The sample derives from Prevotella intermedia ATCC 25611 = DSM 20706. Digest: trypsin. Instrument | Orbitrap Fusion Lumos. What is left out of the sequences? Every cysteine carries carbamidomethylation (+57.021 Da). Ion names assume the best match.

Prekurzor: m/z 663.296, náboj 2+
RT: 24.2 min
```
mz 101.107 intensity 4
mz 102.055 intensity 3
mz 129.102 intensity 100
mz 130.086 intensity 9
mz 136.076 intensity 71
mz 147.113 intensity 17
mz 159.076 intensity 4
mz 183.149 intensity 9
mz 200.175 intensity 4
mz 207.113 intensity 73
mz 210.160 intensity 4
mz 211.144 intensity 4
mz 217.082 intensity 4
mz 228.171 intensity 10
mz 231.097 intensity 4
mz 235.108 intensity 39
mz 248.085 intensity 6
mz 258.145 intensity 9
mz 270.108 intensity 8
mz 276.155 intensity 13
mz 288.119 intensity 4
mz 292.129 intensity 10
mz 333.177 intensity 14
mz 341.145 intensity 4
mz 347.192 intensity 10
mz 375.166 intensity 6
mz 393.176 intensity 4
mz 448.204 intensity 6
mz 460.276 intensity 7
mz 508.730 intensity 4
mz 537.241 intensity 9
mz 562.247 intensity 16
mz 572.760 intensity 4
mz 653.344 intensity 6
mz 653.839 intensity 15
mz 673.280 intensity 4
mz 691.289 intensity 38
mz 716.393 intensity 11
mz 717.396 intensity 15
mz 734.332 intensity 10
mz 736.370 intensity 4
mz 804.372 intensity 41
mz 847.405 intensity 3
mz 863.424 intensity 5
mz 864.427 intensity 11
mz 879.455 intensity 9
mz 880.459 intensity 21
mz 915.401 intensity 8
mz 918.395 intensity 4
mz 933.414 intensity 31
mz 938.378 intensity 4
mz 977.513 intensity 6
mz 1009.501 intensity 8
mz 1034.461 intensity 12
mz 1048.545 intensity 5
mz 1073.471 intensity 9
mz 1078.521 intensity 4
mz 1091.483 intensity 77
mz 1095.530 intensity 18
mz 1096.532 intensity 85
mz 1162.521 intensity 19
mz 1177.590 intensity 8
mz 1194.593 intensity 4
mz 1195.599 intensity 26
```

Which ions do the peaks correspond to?
147.113 is y1, 276.155 is y2, 333.177 is y3, 448.204 is y4, 562.247 is y5, 691.289 is y6, 804.372 is y7, 933.414 is y8, 1034.461 is y9, 1091.483 is y10, 1162.521 is y11, 235.108 is b2, 292.129 is b3, 393.176 is b4, 129.102 is y1-18, 130.086 is y1-17, 258.145 is y2-18, 673.280 is y6-18, 915.401 is y8-18, 508.730 is y9-18^2+, 1073.471 is y10-18, 537.241 is y10-18^2+, 572.760 is y11-18^2+, 375.166 is b4-18, 207.113 is a2, 159.076 is GT internal, 231.097 is TE internal, 270.108 is GTE-18 internal, 288.119 is GTE internal, 101.107 is Imm-K, 102.055 is Imm-E, 136.076 is Imm-Y

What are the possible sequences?
YAGTEIENDGEK (0.99)
Apparently also in the isolation window: KVSEYGAQLAEK [z=2] - 228.171 is b2, 347.192 is y3, 460.276 is y4, 716.393 is y7, 863.424 is b8, 879.455 is y8, 1095.530 is y10, 1194.593 is y11